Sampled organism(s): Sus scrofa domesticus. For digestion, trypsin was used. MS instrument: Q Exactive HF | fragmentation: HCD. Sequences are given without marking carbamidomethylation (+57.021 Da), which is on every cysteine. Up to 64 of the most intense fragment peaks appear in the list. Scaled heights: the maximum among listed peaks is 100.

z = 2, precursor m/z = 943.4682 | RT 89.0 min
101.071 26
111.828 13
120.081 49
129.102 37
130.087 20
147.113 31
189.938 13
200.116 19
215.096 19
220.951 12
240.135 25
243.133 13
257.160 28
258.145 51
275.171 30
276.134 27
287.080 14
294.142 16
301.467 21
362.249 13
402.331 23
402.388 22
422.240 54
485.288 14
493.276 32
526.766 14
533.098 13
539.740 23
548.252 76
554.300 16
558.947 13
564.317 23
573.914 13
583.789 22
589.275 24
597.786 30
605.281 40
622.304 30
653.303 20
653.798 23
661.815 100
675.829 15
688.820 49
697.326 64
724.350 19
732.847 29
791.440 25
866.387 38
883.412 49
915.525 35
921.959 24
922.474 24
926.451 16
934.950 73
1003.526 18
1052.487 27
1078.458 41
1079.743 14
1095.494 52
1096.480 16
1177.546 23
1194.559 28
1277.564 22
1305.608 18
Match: (carb)-RLGHDFNPDVQAAFQK [30%]
Neutral mass: 1884.922 Da
Peak assignments:
101.071 → Imm-Q
120.081 → Imm-F
129.102 → y(1)-H2O+
130.087 → y(1)-NH3+
147.113 → y(1)+
200.116 → b(1)+
257.160 → y(2)-H2O+
258.145 → y(2)-NH3+
275.171 → y(2)+
276.134 → internal FQ
422.240 → y(3)+
493.276 → y(4)+
539.740 → b(9)-NH3++
548.252 → b(9)++
564.317 → y(5)+
589.275 → b(10)-NH3++
597.786 → b(10)++
605.281 → b(5)-NH3+
622.304 → b(5)+
653.303 → b(11)-NH3++
661.815 → b(11)++
688.820 → b(12)-NH3++
697.326 → b(12)++
732.847 → b(13)++
791.440 → y(7)+
866.387 → b(7)-NH3+
883.412 → b(7)+
934.950 → parent-NH3++
1003.526 → y(9)+
1078.458 → b(9)-NH3+
1095.494 → b(9)+
1177.546 → b(10)-NH3+
1194.559 → b(10)+
1305.608 → b(11)-NH3+